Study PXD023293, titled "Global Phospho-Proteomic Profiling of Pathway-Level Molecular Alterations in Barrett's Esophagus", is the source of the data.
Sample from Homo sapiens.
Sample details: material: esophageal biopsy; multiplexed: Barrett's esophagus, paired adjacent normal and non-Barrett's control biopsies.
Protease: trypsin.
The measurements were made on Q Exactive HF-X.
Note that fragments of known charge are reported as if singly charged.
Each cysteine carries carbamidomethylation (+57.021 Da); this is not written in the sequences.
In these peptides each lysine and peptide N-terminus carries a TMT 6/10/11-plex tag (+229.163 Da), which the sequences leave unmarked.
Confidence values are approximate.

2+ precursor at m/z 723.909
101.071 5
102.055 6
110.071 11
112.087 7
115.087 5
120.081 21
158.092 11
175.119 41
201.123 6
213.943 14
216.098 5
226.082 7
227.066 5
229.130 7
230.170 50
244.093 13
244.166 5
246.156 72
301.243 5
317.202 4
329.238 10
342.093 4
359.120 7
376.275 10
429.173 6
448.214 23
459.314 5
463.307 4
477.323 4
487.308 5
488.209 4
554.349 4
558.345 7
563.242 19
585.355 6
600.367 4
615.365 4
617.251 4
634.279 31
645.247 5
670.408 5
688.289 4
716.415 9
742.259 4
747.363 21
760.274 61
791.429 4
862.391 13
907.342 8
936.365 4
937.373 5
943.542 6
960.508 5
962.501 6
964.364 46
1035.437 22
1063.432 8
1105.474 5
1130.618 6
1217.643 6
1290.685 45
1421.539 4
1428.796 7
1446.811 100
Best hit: SGLAGTINLSER [0.90]
Modified residues: only the fixed ones | Molecular formula: C58[13C]4H108N17[15N]O21 | Monoisotopic mass: 1445.8041 Da | Explained intensity: 30% | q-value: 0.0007 | Species: Homo sapiens | Measured neutral mass: 1445.803 Da
Marked peaks: 175.119 -> y1; 960.508 -> y9; 1130.618 -> y11; 317.202 -> b1; 487.308 -> b3; 558.345 -> b4; 615.365 -> b5; 716.415 -> b6; 943.542 -> b8; 158.092 -> y1-NH3; 459.314 -> a3; 1446.811 -> prec; 102.055 -> imm(E); 112.087 -> imm(R-NH3); 230.170 -> intact tag